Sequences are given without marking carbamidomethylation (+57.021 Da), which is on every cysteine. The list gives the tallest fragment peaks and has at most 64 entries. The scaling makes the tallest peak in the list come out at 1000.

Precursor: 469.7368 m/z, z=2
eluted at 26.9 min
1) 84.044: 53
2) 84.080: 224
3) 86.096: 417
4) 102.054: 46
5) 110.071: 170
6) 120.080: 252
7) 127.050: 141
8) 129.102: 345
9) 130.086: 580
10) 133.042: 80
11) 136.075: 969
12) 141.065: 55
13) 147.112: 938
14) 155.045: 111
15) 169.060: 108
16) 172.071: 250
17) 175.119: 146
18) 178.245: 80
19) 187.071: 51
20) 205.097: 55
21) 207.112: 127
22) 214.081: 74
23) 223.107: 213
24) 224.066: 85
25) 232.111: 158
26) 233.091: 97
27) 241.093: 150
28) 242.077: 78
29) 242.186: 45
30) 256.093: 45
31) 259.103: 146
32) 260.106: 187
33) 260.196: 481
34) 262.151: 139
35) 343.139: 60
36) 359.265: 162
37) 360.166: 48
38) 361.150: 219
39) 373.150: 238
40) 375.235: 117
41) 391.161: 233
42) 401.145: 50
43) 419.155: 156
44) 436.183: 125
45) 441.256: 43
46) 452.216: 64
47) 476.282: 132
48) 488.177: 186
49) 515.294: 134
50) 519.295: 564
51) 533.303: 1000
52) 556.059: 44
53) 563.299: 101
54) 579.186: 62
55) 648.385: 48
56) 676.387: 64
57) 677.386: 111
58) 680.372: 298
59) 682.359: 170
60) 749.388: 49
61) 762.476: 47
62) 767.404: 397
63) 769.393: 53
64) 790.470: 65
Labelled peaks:
175.12	y1+ +R
262.15	y2+ +S
375.24	y3+ +L
476.28	y4+ +T
533.30	y5+ +G
680.37	y6+ +F
767.40	y7+ +S
172.07	b2+ +GN
259.10	b3+ +S
515.29	y5-H2O+
749.39	y7-H2O+
155.05	b2-NH3+
241.09	b3-H2O+
242.08	b3-NH3+
86.10	immonium L/I
120.08	immonium F
Call: GNSFGTLSR
Estimated probability: 99%
Lower-ranked matches: none found
Modified residues: none | Calculated monoisotopic mass: 937.4617 Da | Neutral mass: 937.459 Da | Stretches of unproven order: G1-N2

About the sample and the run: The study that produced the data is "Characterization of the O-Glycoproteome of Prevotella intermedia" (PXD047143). Biological source: Prevotella intermedia ATCC 25611 = DSM 20706. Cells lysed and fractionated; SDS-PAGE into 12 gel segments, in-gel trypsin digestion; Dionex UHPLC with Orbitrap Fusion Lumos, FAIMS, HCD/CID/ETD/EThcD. Conditions of this sample: strain: ATCC 25611. The digest was prepared with trypsin. Acquisition instrument: Orbitrap Fusion Lumos.